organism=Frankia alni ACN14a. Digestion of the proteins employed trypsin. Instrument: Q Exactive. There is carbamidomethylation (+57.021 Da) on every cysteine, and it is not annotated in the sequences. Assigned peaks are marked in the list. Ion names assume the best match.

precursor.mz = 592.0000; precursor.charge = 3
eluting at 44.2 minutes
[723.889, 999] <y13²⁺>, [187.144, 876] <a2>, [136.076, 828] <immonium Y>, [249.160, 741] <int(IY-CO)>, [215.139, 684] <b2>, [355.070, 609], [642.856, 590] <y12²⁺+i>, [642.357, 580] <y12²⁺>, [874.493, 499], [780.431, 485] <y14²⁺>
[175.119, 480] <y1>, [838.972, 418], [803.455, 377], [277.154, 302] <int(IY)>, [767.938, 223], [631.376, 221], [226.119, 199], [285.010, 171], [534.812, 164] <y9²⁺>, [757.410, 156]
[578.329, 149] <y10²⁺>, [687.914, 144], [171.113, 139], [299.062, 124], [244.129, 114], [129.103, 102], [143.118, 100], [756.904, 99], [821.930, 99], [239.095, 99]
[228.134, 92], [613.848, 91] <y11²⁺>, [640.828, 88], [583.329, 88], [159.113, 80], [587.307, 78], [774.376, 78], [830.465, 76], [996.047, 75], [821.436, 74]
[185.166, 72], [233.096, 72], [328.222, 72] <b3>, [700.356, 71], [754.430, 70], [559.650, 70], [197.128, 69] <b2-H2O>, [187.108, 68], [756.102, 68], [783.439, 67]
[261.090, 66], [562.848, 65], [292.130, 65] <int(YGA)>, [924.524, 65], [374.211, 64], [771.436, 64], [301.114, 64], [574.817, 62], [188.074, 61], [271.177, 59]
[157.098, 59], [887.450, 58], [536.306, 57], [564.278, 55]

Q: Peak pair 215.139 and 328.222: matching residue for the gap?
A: That is a gap of 113.083, so it matches leucine or isoleucine (L/I) (residue mass 113.084).

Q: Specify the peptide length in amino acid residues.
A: It has 16 residues.

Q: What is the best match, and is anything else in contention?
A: TLIYGASPISPETLRR (confidence 99%)